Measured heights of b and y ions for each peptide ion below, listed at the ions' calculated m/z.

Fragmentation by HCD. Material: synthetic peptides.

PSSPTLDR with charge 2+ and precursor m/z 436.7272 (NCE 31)
175.119: 409 = y1,
185.092: 502 = b2,
272.124: 174 = b3,
290.146: 23 = y2,
301.169: 170 = y5^2,
344.685: 64 = y6^2,
403.230: 52 = y3,
504.278: 115 = y4,
601.330: 800 = y5,
688.362: 788 = y6,
698.336: 43 = b7,
775.394: 999 = y7

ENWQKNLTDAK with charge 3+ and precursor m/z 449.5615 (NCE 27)
147.113: 391 = y1,
217.616: 45 = y4^2,
218.150: 999 = y2,
244.093: 99 = b2,
274.158: 90 = y5^2,
333.177: 267 = y3,
395.227: 178 = y7^2,
430.172: 26 = b3,
434.225: 849 = y4,
459.256: 80 = y8^2,
547.309: 310 = y5,
552.296: 319 = y9^2,
600.786: 71 = b10^2,
609.317: 159 = y10^2,
661.352: 232 = y6,
789.446: 95 = y7,
800.369: 48 = b6

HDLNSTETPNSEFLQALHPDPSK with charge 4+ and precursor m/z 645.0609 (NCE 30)
147.113: 180 = y1,
253.093: 199 = b2,
331.198: 999 = y3,
340.672: 36 = y6^2,
366.177: 117 = b3,
446.225: 54 = y4,
449.699: 151 = b8^2,
480.220: 252 = b4,
496.762: 38 = y9^2,
543.277: 670 = y5,
553.304: 40 = y10^2,
560.618: 381 = y15^3,
567.252: 148 = b5,
594.300: 111 = y16^3,
626.838: 150 = y11^2,
668.300: 162 = b6,
680.336: 189 = y6,
691.359: 65 = y12^2,
734.875: 229 = y13^2,
791.897: 193 = y14^2,
793.420: 149 = y7,
797.342: 567 = b7,
840.423: 713 = y15^2,
864.457: 223 = y8,
890.947: 115 = y16^2,
898.390: 270 = b8,
992.516: 188 = y9,
1105.600: 140 = y10,
1252.668: 103 = y11,
1468.743: 35 = y13